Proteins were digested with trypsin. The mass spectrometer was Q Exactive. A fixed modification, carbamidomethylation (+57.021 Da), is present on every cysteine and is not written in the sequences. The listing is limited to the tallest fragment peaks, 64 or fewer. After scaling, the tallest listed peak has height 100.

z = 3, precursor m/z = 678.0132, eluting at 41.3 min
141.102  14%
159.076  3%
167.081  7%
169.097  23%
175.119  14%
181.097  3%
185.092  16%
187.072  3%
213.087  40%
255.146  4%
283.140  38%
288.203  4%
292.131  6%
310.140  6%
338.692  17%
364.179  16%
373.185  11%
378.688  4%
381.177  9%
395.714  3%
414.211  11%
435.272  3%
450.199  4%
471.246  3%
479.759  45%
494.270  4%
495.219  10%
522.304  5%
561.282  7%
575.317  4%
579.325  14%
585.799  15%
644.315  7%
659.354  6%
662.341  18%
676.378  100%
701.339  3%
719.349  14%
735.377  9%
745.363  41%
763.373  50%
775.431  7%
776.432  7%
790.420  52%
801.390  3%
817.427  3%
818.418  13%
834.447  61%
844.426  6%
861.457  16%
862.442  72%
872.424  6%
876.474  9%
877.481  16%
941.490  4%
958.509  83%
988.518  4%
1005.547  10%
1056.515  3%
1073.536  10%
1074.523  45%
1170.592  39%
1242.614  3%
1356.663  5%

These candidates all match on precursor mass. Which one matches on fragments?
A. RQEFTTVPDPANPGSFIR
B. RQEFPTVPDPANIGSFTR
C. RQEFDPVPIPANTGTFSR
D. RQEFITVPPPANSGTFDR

(A)

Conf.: almost certain
Ion assignments: 175.119 (y1); 288.203 (y2); 435.272 (y3); 522.304 (y4); 579.325 (y5); 676.378 (y6); 338.692 (y6²⁺); 790.420 (y7); 395.714 (y7²⁺); 861.457 (y8); 958.509 (y9); 479.759 (y9²⁺); 1073.536 (y10); 1170.592 (y11); 585.799 (y11²⁺); 414.211 (b3); 561.282 (b4); 763.373 (b6); 862.442 (b7); 1074.523 (b9); 1242.614 (b11); 1356.663 (b12); 659.354 (y6-NH3); 644.315 (b5-H2O); 745.363 (b6-H2O); 373.185 (b6-H2O²⁺); 844.426 (b7-H2O); 941.490 (b8-H2O); 471.246 (b8-H2O²⁺); 1056.515 (b9-H2O); 735.377 (a6); 834.447 (a7); 141.102 (PA-CO internal); 169.097 (PA internal); 185.092 (PD-CO internal); 213.087 (PD internal); 283.140 (PAN internal); 292.131 (GSF internal); 310.140 (PDP internal); 381.177 (PDPA internal); 495.219 (PDPAN internal)